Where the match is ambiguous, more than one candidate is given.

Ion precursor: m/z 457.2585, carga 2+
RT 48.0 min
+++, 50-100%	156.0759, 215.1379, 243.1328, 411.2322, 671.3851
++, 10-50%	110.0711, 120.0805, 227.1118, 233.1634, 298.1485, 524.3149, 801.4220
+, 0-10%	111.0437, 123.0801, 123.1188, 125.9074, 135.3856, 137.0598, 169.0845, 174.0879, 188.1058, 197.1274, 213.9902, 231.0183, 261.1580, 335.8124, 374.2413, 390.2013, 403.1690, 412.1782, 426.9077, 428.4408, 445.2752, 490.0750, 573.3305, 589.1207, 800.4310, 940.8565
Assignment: LEFILAAH
Confidence: 99%
Other contenders: none close
Mods: none | Calculated mass: 912.5069 Da | Explained intensity: 82% | Source protein: Protein c-Fos (FOS, P01100) | Neutral mass: 912.502 Da | Order not shown by the fragments: none
Labelled peaks: 110.0711: immonium H; 120.0805: immonium F; 156.0759: y1; 215.1379: a2; 227.1118: y2; 233.1634: internal-FI-CO; 243.1328: b2; 261.1580: internal-FI; 298.1485: y3; 374.2413: internal-FIL; 390.2013: b3; 411.2322: y4; 445.2752: internal-FILA; 524.3149: y5; 671.3851: y6; 800.4310: y7

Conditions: The sample originates from Homo sapiens. Peptide fragmentation: HCD.